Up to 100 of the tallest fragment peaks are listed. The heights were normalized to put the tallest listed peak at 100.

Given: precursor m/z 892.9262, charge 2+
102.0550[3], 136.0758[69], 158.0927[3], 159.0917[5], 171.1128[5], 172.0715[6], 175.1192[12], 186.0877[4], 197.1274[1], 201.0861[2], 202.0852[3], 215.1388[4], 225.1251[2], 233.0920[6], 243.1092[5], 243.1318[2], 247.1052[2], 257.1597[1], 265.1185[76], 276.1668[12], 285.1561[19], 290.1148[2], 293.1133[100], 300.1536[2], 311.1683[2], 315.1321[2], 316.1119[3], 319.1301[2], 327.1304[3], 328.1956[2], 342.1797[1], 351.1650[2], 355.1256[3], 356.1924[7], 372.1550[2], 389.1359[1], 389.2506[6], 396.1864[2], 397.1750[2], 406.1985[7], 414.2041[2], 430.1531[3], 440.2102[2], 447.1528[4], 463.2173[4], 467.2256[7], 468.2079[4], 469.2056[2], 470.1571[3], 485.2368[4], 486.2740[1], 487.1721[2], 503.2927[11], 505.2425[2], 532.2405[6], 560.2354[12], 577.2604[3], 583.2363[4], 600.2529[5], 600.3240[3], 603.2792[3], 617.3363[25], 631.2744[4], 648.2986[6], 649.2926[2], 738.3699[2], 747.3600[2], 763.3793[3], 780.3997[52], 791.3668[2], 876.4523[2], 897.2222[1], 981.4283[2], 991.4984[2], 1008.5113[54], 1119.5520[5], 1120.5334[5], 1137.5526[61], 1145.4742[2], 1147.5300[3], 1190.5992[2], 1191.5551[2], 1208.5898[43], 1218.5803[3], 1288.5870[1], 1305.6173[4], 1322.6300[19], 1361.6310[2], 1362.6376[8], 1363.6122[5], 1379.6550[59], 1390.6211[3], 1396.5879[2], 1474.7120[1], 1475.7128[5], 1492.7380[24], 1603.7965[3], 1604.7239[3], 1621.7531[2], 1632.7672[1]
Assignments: y1 +R (175.1192) | y2 +T (276.1668) | y3 +L (389.2506) | y4 +N (503.2927) | y5 +N (617.3363) | y6 +Y (780.3997) | y8 +DI (1008.5113) | y9 +E (1137.5526) | y10 +A (1208.5898) | y11 +N (1322.6300) | y12 +G (1379.6550) | y13 +L (1492.7380) | b2 +YE (293.1133) | b3 +L (406.1985) | b4 +G (463.2173) | b5 +N (577.2604) | b6 +A (648.2986) | y1-NH3 (158.0927) | y6-NH3 (763.3793) | y7-NH3 (876.4523) | y9-H2O (1119.5520) | y9-NH3 (1120.5334) | y10-NH3 (1191.5551) | y11-NH3 (1305.6173) | y12-NH3 (1362.6376) | y13-NH3 (1475.7128) | b5-NH3 (560.2354) | b6-NH3 (631.2744) | a2 (265.1185) | internal-LG (171.1128) | internal-GN (172.0715) | internal-NA (186.0877) | internal-LT-H2O (197.1274) | internal-AE (201.0861) | internal-LT (215.1388) | internal-EL-H2O (225.1251) | internal-GNA (243.1092) | internal-EL (243.1318) | internal-LGN (285.1561) | internal-ELG (300.1536) | internal-NAE (315.1321) | internal-AED (316.1119) | internal-NNL (342.1797) | internal-LGNA (356.1924) | internal-NAED (430.1531) | internal-IYNN (505.2425) | imm(E) (102.0550) | imm(Y) (136.0758)
Rank 1: YELGNAEDIYNNLTR (confidence 99%)
Mods: none; Chemical formula: C77H117N21O28; Theoretical neutral mass: 1783.8377 Da; Intensity explained: 85%; Bonds covered: 12 of 14; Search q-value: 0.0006; Source protein: Serine-repeat antigen protein 6 (SERA6, Q9TY96); Location: 438-452; Observed mass: 1783.838 Da; Cleavage: one end was not made by the enzyme; Order taken from the database: Y1-E2, D8-I9

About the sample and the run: The biological source of the sample is Plasmodium falciparum 3D7. The sample: material: schizonts (in human erythrocytes); extract: anti-HA immunoprecipitate, SDS-PAGE gel band; fraction: gel band A. Digestion enzyme: trypsin. Spectra were acquired by HCD fragmentation; the instrument was Orbitrap Fusion Lumos.